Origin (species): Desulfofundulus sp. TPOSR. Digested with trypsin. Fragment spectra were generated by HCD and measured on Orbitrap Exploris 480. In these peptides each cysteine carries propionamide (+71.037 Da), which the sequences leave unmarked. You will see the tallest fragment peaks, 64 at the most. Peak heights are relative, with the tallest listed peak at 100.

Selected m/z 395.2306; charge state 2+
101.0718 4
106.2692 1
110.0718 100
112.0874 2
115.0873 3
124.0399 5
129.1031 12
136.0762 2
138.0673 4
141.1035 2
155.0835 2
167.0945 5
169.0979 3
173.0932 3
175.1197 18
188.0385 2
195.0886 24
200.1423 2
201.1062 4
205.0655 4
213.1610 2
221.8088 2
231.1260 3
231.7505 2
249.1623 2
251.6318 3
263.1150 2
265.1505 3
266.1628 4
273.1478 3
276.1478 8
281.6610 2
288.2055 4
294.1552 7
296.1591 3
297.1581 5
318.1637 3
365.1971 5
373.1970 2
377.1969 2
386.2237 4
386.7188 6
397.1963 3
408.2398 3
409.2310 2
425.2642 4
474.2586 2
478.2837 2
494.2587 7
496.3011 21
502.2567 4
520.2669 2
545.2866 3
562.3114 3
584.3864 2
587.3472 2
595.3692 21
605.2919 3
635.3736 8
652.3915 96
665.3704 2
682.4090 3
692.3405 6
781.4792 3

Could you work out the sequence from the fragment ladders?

The precursor ion (m/z 395.2306, charge 2+) has a neutral mass of 788.447 Da.

y fragments, read from the C-terminus, starting with one water and one proton (19.018):
y1 175.1197: +156.1019 = R
y2 288.2055: +113.0858 = L/I
y3 425.2642: +137.0587 = H
y4 496.3011: +71.0369 = A
y5 595.3692: +99.0681 = V
y6 652.3915: +57.0223 = G
Remaining mass between the last y ion and MH+: 137.06 = H

Beginning at a proton (1.007), read the b ions from the N-terminus:
b2 195.0886: +194.0813 = a gap, perhaps G + H
b3 294.1552: +99.0666 = V
b4 365.1971: +71.0419 = A
b5 502.2567: +137.0596 = H
Last b -> MH+ - H2O (whole peptide): 269.19 = a gap, perhaps L/I + R

The peptide in the match is HGVAHIR, at 788.441 Da by calculation. The masses do not tell L from I, so that choice is not read from the ladders.

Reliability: 0.99
Peaks accounted for:
110.0718	imm. H
112.0874	imm. R-NH3
167.0945	a2
175.1197	y1
195.0886	b2
251.6318	b5 2+
266.1628	a3
276.1478	b3-H2O
288.2055	y2
294.1552	b3
365.1971	b4
386.2237	parent-H2O 2+
386.7188	parent-NH3 2+
408.2398	y3-NH3
425.2642	y3
474.2586	a5
496.3011	y4
502.2567	b5
595.3692	y5
635.3736	y6-NH3
652.3915	y6